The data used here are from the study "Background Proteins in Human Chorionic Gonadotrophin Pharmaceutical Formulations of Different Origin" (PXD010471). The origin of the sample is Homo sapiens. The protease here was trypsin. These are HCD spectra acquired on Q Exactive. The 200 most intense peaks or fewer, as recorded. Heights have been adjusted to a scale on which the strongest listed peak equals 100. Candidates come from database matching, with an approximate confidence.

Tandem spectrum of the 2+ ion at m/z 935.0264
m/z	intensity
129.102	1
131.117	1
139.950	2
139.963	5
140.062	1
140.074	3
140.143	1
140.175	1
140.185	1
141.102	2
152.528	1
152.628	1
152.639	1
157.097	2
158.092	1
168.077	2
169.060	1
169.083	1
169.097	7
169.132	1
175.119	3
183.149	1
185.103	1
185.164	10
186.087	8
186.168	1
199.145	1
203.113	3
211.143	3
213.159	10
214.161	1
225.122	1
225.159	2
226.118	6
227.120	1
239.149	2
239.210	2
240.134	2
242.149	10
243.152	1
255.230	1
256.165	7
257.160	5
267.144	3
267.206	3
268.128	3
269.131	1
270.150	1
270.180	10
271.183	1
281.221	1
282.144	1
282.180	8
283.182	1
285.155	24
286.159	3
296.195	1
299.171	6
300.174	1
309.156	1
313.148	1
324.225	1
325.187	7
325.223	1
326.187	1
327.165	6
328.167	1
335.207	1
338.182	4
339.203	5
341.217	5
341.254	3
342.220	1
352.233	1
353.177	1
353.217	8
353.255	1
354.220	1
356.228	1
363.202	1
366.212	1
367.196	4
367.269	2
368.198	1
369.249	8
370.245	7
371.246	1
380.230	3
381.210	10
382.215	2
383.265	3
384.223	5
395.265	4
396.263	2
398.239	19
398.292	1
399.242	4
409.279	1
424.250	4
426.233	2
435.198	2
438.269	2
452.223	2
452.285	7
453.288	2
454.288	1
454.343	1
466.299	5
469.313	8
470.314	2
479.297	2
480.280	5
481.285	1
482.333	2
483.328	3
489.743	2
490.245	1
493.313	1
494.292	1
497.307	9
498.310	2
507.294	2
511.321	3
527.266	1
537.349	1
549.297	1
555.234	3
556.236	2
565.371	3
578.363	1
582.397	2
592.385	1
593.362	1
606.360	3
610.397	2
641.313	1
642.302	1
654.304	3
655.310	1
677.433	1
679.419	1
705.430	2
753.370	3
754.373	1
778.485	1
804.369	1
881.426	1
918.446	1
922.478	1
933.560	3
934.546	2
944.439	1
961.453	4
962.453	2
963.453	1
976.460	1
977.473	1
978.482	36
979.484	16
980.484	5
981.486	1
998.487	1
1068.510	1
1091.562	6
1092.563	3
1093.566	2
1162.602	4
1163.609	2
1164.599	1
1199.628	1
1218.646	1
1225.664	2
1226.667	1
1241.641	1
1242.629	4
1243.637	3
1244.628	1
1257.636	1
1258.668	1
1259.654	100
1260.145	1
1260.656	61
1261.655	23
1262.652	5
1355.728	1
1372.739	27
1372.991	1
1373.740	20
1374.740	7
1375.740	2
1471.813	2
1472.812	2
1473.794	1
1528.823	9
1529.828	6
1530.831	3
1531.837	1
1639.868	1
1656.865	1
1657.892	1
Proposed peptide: VLQGVLPALPQVVCNYR, 99%
Elemental formula: C85H141N23O22S; Calculated monoisotopic mass: 1868.0342 Da; Mass error: +2.2 ppm; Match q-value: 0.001; Residues whose order the peaks leave open: V1-L2
Peak assignments:
m/z 175.119: y1
m/z 338.182: y2
m/z 452.223: y3
m/z 555.234: y4
m/z 654.304: y5
m/z 753.370: y6
m/z 881.426: y7
m/z 978.482: y8
m/z 489.743: y8++
m/z 1091.562: y9
m/z 1162.602: y10
m/z 1259.654: y11
m/z 1372.739: y12
m/z 1471.813: y13
m/z 1528.823: y14
m/z 213.159: b2
m/z 341.217: b3
m/z 398.239: b4
m/z 497.307: b5
m/z 610.397: b6
m/z 778.485: b8
m/z 158.092: y1-NH3
m/z 435.198: y3-NH3
m/z 961.453: y8-NH3
m/z 1242.629: y11-NH3
m/z 1639.868: y15-NH3
m/z 380.230: b4-H2O
m/z 381.210: b4-NH3
m/z 479.297: b5-H2O
m/z 480.280: b5-NH3
m/z 592.385: b6-H2O
m/z 593.362: b6-NH3
m/z 185.164: a2
m/z 370.245: a4
m/z 469.313: a5
m/z 582.397: a6
m/z 129.102: internal-GV-CO
m/z 141.102: internal-PA-CO
m/z 157.097: internal-GV
m/z 169.097: internal-PA
m/z 183.149: internal-LP-CO
m/z 186.087: internal-QG
m/z 199.145: internal-VV
m/z 211.143: internal-LP
m/z 226.118: internal-PQ
m/z 242.149: internal-LQ
m/z 270.180: internal-GVL
m/z 282.180: internal-LPA
m/z 285.155: internal-QGV
m/z 299.171: internal-LQG
m/z 325.187: internal-PQV
m/z 339.203: internal-LPQ
m/z 395.265: internal-LPAL
m/z 438.269: internal-LPQV
m/z 507.294: internal-PALPQ
m/z 527.266: internal-PQVVC
m/z 606.360: internal-PALPQV
m/z 186.168: a2 isotope
m/z 214.161: b2 isotope
m/z 227.120: internal-PQ isotope
m/z 243.152: internal-LQ isotope
m/z 271.183: internal-GVL isotope
m/z 283.182: internal-LPA isotope
m/z 286.159: internal-QGV isotope
m/z 300.174: internal-LQG isotope
m/z 326.187: internal-PQV isotope
m/z 342.220: b3 isotope
m/z 371.246: a4 isotope
m/z 382.215: b4-NH3 isotope
m/z 399.242: b4 isotope
m/z 470.314: a5 isotope
m/z 481.285: b5-NH3 isotope
m/z 490.245: y8++ isotope
m/z 498.310: b5 isotope
m/z 556.236: y4 isotope
m/z 655.310: y5 isotope
m/z 754.373: y6 isotope
m/z 962.453: y8-NH3 isotope
m/z 963.453: y8-NH3 2nd isotope
m/z 979.484: y8 isotope
m/z 980.484: y8 2nd isotope
m/z 981.486: y8 3rd isotope
m/z 1092.563: y9 isotope
m/z 1093.566: y9 2nd isotope
m/z 1163.609: y10 isotope
m/z 1243.637: y11-NH3 isotope
m/z 1260.656: y11 isotope
m/z 1261.655: y11 2nd isotope
m/z 1262.652: y11 3rd isotope
m/z 1373.740: y12 isotope
m/z 1374.740: y12 2nd isotope
m/z 1375.740: y12 3rd isotope
m/z 1472.812: y13 isotope
m/z 1529.828: y14 isotope
m/z 1530.831: y14 2nd isotope
m/z 1531.837: y14 3rd isotope